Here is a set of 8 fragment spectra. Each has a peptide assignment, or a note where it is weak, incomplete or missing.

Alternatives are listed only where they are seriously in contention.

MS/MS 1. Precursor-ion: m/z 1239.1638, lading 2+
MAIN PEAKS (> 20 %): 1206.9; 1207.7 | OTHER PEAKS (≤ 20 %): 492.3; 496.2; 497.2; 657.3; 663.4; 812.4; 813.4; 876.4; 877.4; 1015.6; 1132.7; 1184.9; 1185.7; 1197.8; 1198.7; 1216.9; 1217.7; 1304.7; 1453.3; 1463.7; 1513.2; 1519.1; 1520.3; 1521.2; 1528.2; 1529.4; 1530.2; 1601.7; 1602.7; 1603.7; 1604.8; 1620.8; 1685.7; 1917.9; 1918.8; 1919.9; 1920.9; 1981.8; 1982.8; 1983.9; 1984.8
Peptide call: TLR[+10.0083]DPSLPLLELQDIM[+15.9949]TSVSGR[+10.0083]
Confidence in the match: speculative, 30%
Alternative assignments: other, fair, 70%
Peak labels:
y8+: 876.4
y18+: 1981.8
b4+: 496.2
b14+: 1601.7
a11+: 1217.7
y8+ isotope: 877.4
b14+ isotope: 1602.7
y18+ isotope: 1982.8

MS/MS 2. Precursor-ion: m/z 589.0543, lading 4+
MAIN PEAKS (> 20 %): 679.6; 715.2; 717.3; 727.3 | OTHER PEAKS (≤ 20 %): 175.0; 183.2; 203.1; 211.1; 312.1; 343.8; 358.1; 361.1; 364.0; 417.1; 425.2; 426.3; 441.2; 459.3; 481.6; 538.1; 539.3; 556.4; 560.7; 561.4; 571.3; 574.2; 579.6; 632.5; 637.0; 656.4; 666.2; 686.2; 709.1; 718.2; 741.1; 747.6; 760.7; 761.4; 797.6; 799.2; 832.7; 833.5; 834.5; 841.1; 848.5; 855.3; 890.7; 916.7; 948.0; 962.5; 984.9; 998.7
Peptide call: [+26.0157]-LAFTDVSIKNFEEFFNLHR
Confidence in the match: good, 85%
Alternative assignments: other, speculative, 15%
Peak labels:
y2+: 312.1
y3+: 425.2
y5+: 686.2
y5++: 343.8
y6++: 417.1
y11++: 741.1
y12++: 797.6
y13++: 841.1
y15++: 948.0
y16+++: 666.2
y17+++: 715.2
b2+: 211.1
b3+: 358.1
b5+: 574.2
b18+++: 727.3
b5-H2O+: 556.4
b8-H2O+: 855.3
a2+: 183.2
y3+ isotope: 426.3

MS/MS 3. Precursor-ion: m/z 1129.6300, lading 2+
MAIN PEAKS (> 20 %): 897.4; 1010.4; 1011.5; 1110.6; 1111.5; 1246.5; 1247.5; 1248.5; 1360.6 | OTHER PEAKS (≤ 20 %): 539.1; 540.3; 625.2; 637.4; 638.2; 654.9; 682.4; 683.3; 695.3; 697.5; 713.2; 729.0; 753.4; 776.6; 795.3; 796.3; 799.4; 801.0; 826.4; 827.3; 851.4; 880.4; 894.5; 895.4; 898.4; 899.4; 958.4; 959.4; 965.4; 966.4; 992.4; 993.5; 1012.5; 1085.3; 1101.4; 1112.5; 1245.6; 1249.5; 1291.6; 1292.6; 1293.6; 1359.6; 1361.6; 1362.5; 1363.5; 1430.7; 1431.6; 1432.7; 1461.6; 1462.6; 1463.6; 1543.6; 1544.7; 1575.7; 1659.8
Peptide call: ALGVEQDLALPAIAVIGDQSSGK[+6.0201]
Confidence in the match: fair, 70%
Alternative assignments: other, speculative, 30%
Peak labels:
y14+: 1361.6
y18++: 895.4
b7+: 713.2
b8+: 826.4
b9+: 897.4
b10+: 1010.4
b13+: 1291.6
b15+: 1461.6
b7-H2O+: 695.3
b9-NH3+: 880.4
b10-H2O+: 992.4
b10-NH3+: 993.5
b9+ isotope: 898.4

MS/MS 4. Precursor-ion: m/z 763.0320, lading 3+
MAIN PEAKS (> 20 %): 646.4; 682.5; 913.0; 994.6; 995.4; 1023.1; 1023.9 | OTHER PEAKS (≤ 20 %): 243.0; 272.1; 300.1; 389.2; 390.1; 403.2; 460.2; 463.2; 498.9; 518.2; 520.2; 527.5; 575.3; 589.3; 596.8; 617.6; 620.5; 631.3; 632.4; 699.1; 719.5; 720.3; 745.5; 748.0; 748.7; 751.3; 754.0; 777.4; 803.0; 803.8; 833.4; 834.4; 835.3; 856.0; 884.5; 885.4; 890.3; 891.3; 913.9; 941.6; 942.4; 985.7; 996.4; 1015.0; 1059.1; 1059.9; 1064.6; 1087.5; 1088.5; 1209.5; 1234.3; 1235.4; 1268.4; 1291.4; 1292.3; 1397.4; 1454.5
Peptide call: LEYNYNSH[+57.0215]NVYIMADKQK
Confidence in the match: tentative, 55%
Alternative assignments: [+57.0215]-LEYNYNSHNVYIMADKQK, speculative, 10%; LE[+57.0215]YNYNSHNVYIMADKQK, speculative, 5%; other, speculative, 30%
Same sequence; the site is what is uncertain.
Peak labels for the leading candidate:
y3+: 403.2
y4+: 518.2
y5+: 589.3
y6+: 720.3
y7+: 833.4
y8++: 498.9
y10+: 1209.5
y13++: 803.0
y14++: 884.5
y15++: 941.6
y16++: 1023.1
y16+++: 682.5
y17++: 1087.5
b2+: 243.0
b4+: 520.2
b10+: 1291.4
b10++: 646.4
b11+: 1454.5
y7+ isotope: 834.4
b10+ isotope: 1292.3

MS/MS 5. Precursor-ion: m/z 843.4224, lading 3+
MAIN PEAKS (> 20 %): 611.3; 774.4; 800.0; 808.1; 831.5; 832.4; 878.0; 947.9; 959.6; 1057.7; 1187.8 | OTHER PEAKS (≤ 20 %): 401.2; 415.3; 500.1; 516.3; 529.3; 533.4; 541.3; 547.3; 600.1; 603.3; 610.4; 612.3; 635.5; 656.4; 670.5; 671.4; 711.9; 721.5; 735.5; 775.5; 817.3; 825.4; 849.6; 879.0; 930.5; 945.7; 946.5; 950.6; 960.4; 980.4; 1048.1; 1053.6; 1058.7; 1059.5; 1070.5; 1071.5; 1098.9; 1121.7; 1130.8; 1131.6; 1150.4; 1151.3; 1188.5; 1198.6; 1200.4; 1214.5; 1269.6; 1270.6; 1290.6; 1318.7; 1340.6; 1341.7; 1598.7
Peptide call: GYVK[+8.0142]DVDDGLQAAEEVGYPVM[+15.9949]IK[+8.0142]
Confidence in the match: firm, 99%
Peak labels:
y3+: 415.3
y5+: 611.3
y6+: 774.4
y7+: 831.5
y8+: 930.5
y9+: 1059.5
y10+: 1188.5
b6+: 670.5
b10+: 1070.5
b11+: 1198.6
b12+: 1269.6
b12++: 635.5
b13+: 1340.6
b14++: 735.5
b15+: 1598.7
b15++: 800.0
b16++: 849.6
b17++: 878.0
b18++: 959.6
b20++: 1057.7
b22++: 1187.8
b18-H2O++: 950.6
y5+ isotope: 612.3
y6+ isotope: 775.5
y7+ isotope: 832.4
b12+ isotope: 1270.6
b13+ isotope: 1341.7

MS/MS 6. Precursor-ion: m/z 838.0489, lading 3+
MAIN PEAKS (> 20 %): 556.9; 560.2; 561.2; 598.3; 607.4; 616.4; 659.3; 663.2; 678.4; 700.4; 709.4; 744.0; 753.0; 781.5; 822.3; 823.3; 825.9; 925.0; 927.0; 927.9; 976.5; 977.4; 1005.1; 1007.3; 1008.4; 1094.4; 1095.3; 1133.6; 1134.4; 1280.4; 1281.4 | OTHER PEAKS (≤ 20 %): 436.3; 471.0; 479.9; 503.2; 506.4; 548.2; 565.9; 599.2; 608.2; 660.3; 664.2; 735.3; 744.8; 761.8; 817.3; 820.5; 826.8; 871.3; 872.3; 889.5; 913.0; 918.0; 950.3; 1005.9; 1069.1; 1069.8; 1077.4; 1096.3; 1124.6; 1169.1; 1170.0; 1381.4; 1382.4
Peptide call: NNYRN[+0.9840]AHSATTWSGQYVGGAEAR selected as M+1
Confidence in the match: fair, 80%
Alternative assignments: N[+0.9840]NYRNAHSATTWSGQYVGGAEAR selected as M+1, speculative, 10%
Peak labels for the leading candidate:
y5+: 503.2
y6+: 560.2
y7+: 659.3
y8+: 822.3
y9+: 950.3
y10+: 1007.3
y11+: 1094.4
y12+: 1280.4
y17++: 889.5
y18++: 925.0
y21+++: 761.8
b4+: 548.2
b5+: 663.2
b7+: 871.3
b7++: 436.3
b8++: 479.9
b10++: 565.9
b11++: 616.4
b12++: 709.4
b13++: 753.0
b14++: 781.5
b16++: 927.0
b17++: 976.5
b18++: 1005.1
b20++: 1069.1
b21++: 1133.6
b22++: 1169.1
b11-H2O++: 607.4
b12-H2O++: 700.4
b13-H2O++: 744.0
b16-H2O++: 918.0
b21-H2O++: 1124.6
y6+ isotope: 561.2
y7+ isotope: 660.3
y8+ isotope: 823.3
y10+ isotope: 1008.4
y11+ isotope: 1095.3
y12+ isotope: 1281.4

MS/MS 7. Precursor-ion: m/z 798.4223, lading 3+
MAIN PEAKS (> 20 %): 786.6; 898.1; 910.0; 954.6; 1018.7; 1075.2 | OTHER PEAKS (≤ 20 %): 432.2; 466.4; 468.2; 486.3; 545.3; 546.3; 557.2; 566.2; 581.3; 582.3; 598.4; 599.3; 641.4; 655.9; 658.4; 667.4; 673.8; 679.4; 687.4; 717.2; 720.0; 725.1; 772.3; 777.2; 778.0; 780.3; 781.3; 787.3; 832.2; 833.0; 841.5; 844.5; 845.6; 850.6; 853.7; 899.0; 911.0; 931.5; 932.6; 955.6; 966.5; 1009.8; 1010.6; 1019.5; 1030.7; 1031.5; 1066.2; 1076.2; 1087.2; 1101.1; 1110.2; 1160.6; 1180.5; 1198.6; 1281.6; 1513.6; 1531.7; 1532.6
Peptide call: [+42.0106]-AMLQLLQDKDTYSWLLKER
Confidence in the match: tentative, 55%
Alternative assignments: other, tentative, 45%
Peak labels:
y3+: 432.2
y4+: 545.3
y5+: 658.4
y6+: 844.5
y7+: 931.5
y7++: 466.4
y9++: 598.4
y10++: 655.9
y11++: 720.0
y12++: 777.2
y13++: 841.5
y14++: 898.1
y15++: 954.6
y16++: 1018.7
y16+++: 679.4
y17++: 1075.2
y17+++: 717.2
b4+: 486.3
b10+: 1198.6
b18++: 1110.2
y16-H2O++: 1009.8
y17-H2O++: 1066.2
b4-H2O+: 468.2
b5-H2O+: 581.3
b10-H2O+: 1180.5
b11-H2O+: 1281.6
b13-H2O+: 1531.7
y4+ isotope: 546.3
y6+ isotope: 845.6
y7+ isotope: 932.6
b13-H2O+ isotope: 1532.6

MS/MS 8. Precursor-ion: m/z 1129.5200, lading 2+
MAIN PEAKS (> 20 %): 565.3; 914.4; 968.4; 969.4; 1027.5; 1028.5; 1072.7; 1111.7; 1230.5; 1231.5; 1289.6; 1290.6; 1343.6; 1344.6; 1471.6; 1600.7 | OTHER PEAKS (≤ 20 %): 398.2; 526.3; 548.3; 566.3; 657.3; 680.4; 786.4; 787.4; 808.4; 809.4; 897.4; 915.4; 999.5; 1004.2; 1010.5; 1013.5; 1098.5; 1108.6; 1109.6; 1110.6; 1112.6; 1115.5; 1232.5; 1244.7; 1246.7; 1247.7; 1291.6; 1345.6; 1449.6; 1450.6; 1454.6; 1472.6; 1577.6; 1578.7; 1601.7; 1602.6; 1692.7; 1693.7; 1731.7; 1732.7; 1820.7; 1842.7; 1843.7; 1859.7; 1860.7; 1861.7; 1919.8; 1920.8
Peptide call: LHFQMEQIVYC[+57.0215]Q[+0.9840]DQVYR
Confidence in the match: tentative, 50%
Alternative assignments: LHFQMEQ[+0.9840]IVYC[+57.0215]QDQVYR, speculative, 35%; other, speculative, 15%
Same sequence; the site is what is uncertain.
Peak labels for the leading candidate:
y4+: 565.3
y5+: 680.4
y7+: 969.4
y9+: 1231.5
y10+: 1344.6
y11+: 1472.6
y12+: 1601.7
b3+: 398.2
b4+: 526.3
b5+: 657.3
b6+: 786.4
b7+: 914.4
b8+: 1027.5
b10+: 1289.6
b11+: 1449.6
b12+: 1578.7
y4-NH3+: 548.3
y8-NH3+: 1115.5
y11-H2O+: 1454.6
y14-H2O+: 1842.7
b7-NH3+: 897.4
b8-NH3+: 1010.5
b9-H2O+: 1108.6
b9-NH3+: 1109.6
a8+: 999.5
a9+: 1098.5
y4+ isotope: 566.3
b6+ isotope: 787.4
b7+ isotope: 915.4
b8+ isotope: 1028.5
b9-NH3+ isotope: 1110.6
y9+ isotope: 1232.5
b10+ isotope: 1290.6
y10+ isotope: 1345.6
b11+ isotope: 1450.6
y12+ isotope: 1602.6

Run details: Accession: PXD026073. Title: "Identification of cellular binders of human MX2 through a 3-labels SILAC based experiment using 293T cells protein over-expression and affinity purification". The sample was taken from Homo sapiens. Digested with trypsin. The instrument was LTQ Orbitrap Velos. Fragment masses are of low resolution, good to about 0.5 m/z.